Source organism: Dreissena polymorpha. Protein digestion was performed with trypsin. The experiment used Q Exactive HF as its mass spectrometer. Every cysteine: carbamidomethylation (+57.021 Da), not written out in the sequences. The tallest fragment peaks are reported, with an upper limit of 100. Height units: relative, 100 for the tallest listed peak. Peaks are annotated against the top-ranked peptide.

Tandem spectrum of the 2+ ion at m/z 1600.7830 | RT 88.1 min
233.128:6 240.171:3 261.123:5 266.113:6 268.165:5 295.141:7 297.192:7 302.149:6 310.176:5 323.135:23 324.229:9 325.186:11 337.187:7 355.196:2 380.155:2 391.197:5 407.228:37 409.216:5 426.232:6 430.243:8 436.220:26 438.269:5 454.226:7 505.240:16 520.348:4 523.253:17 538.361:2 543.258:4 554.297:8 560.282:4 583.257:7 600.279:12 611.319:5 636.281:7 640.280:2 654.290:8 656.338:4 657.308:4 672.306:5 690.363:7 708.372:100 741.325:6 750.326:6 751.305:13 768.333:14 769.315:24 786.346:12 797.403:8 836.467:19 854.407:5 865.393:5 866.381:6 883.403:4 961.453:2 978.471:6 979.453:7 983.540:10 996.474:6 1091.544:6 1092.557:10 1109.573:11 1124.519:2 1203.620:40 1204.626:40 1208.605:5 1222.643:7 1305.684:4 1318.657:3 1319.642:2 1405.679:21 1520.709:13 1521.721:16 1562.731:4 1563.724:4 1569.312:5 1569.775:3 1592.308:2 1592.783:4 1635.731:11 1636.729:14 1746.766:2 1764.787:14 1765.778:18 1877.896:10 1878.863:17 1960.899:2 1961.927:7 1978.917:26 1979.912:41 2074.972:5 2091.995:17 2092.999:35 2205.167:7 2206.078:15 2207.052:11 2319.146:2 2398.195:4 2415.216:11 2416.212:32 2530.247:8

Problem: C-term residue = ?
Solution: Lysine (K).

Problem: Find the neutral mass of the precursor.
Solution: Neutral mass: 3199.551 Da; formula: (m/z − 1.00728) × 2.

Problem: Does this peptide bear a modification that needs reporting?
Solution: No modification to report.

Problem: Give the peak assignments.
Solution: y2 310.176, y3 407.228, y4 554.297, y5 611.319, y6 708.372, y7 836.467, y8 983.540, y10 1203.620, y11 1318.657, y12 1405.679, y13 1520.709, y14 1635.731, y15 1764.787, y17 1978.917, y18 2091.995, y21 2415.216, b5 454.226, b7 672.306, b8 786.346, b9 883.403, b10 996.474, b11 1109.573, b12 1222.643, y15-H2O 1746.766, y17-H2O 1960.899, y18-NH3 2074.972, y21-NH3 2398.195, b3-H2O 266.113, b4-H2O 323.135, b5-H2O 436.220, b6-H2O 523.253, b7-H2O 654.290, b8-H2O 768.333, b8-NH3 769.315, b9-H2O 865.393, b9-NH3 866.381, b10-H2O 978.471, b10-NH3 979.453, b11-H2O 1091.544, b11-NH3 1092.557, b12-H2O 1204.626, b13-H2O 1305.684, b19-H2O 1979.912, a5 426.232, int. PY-CO 233.128, int. PY 261.123, int. PGL 268.165, int. PGF 302.149, int. PLL 324.229, int. NPL 325.186, int. PGLS 355.196, int. FKPG 430.243, int. NPLL 438.269, int. PLLLT 538.361, int. PGLSMN 600.279, y13 isotope 1521.721, y14 isotope 1636.729, y15 isotope 1765.778, y18 isotope 2092.999

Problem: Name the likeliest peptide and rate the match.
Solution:
1. EGPGLSMNPLLLTLEDDSDGYFKPGFPYK | confident, 99%

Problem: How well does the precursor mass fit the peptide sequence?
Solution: Theoretical m/z = 1600.7785, thus error = +2.8 ppm.